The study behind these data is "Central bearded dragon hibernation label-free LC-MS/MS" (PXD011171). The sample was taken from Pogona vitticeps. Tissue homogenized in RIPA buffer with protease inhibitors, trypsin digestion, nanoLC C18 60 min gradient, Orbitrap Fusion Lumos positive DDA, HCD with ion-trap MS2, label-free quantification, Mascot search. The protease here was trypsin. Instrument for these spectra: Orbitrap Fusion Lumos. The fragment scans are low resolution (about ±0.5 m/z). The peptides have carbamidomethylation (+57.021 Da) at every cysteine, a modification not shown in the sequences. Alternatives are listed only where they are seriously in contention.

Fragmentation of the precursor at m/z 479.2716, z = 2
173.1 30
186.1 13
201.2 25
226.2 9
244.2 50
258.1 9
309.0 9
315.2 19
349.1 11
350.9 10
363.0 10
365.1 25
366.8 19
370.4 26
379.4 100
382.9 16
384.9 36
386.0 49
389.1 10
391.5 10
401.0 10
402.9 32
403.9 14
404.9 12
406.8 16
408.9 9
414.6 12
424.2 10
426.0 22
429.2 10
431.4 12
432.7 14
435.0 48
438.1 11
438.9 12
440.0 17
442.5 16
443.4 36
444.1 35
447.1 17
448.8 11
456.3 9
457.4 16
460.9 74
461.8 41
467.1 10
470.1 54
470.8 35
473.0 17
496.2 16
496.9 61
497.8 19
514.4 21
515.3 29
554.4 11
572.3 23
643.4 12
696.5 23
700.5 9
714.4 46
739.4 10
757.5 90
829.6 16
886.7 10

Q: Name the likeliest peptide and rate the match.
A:
1. AEGKEKAPK, 99%

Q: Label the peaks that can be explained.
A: a2 = 173.1, b2 = 201.2, y2-H2O = 226.2, y2 = 244.2, b3 = 258.1, y3 = 315.2, y6^2+ = 350.9, y7^2+ = 379.4, y4 = 443.4, parent-H2O^2+ = 470.1, b5 = 515.3, y5 = 572.3, b6 = 643.4, y6 = 700.5, b7 = 714.4, y7 = 757.5, y8 = 886.7